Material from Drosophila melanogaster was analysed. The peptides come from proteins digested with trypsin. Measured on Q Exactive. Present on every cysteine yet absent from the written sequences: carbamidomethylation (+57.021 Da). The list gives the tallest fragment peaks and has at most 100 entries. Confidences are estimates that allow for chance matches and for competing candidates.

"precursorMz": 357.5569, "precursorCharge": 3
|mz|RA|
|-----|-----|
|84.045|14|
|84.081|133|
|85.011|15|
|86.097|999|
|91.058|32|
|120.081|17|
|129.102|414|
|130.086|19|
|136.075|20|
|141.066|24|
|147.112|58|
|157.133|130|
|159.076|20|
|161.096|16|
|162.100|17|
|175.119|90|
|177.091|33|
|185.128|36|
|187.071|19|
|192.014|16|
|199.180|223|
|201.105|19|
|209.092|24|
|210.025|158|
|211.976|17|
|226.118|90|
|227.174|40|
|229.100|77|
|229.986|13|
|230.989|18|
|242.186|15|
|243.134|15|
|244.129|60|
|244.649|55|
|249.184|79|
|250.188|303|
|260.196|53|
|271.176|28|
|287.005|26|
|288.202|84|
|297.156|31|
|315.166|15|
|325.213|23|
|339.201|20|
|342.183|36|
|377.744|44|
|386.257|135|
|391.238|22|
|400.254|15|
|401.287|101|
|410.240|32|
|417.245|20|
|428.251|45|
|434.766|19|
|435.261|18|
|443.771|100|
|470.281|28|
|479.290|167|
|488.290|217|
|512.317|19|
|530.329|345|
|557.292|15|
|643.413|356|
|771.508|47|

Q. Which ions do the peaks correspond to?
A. 175.119 = y1+; 288.202 = y2+; 401.287 = y3+; 530.329 = y4+; 643.413 = y5+; 771.508 = y6+; 386.257 = y6++; 443.771 = y7++; 479.290 = y8++; 185.128 = b2+; 428.251 = b4+; 512.317 = y4-H2O+; 377.744 = y6-NH3++; 434.766 = y7-H2O++; 435.261 = y7-NH3++; 470.281 = y8-H2O++; 410.240 = b4-H2O+; 157.133 = a2+; 400.254 = a4+; 159.076 = internal-AD-CO; 187.071 = internal-AD; 199.180 = internal-II-CO; 227.174 = internal-II; 242.186 = internal-KL; 243.134 = internal-LE; 244.129 = internal-DK; 315.166 = internal-ADK; 84.045 = immonium E-H2O; 84.081 = immonium K-NH3; 86.097 = immonium L/I

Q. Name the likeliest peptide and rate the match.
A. {"LADKLEIIR": "high"}

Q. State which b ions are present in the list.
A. b2 and b4.

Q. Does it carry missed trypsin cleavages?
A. 1 missed: after K4.

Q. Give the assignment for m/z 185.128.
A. At m/z 185.128 the ion is b2+, which denotes the first 2 residues (LA), charge 1+.

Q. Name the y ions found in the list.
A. y1, y2, y3, y4, y5, y6, y7 and y8.